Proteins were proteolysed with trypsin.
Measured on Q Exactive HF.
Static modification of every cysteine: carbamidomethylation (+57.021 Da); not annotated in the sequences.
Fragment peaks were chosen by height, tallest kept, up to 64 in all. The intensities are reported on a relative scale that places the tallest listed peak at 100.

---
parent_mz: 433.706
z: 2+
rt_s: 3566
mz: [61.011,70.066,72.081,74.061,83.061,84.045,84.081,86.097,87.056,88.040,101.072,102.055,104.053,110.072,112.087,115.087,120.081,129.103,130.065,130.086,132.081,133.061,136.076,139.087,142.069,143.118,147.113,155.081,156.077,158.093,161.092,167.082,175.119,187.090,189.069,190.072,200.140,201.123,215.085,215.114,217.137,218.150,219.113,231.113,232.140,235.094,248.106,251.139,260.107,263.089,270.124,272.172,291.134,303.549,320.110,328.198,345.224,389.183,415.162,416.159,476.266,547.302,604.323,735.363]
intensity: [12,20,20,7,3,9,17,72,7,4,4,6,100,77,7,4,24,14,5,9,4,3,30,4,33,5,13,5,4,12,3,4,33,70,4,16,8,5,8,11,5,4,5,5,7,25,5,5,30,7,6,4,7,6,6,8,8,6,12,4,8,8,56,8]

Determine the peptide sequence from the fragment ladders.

In neutral form, the 2+ precursor at m/z 433.706 has a mass of 865.397 Da.

From the C-terminus, the y series, with water plus one proton (19.018) as its origin:
y1 175.119: +156.101 = R
y2 232.140: +57.021 = G
y3 345.224: +113.084 = L/I
y4 476.266: +131.042 = M
y5 547.302: +71.036 = A
y6 604.323: +57.021 = G
y7 735.363: +131.040 = M
From the final y ion to the whole peptide (MH+): 131.04 = M

The b series is read from the N-terminus and starts from a proton (1.007):
b2 263.089: +262.082 = possibly D + F, or D + M(+15.99), or M + M
b3 320.110: +57.021 = G

Matched to MMGAMLGR, 865.397 Da calc. The masses do not tell L from I, so that choice is not read from the ladders.

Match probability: 99%
Explained peaks: 86.10 [L/I immonium] | 104.05 [M immonium] | 112.09 [R-NH3 immonium] | 158.09 [y1-NH3] | 175.12 [y1] | 215.11 [y2-NH3] | 232.14 [y2] | 235.09 [a2] | 260.11 [internal MGA] | 263.09 [b2] | 320.11 [b3] | 328.20 [y3-NH3] | 345.22 [y3] | 476.27 [y4] | 547.30 [y5] | 604.32 [y6] | 735.36 [y7]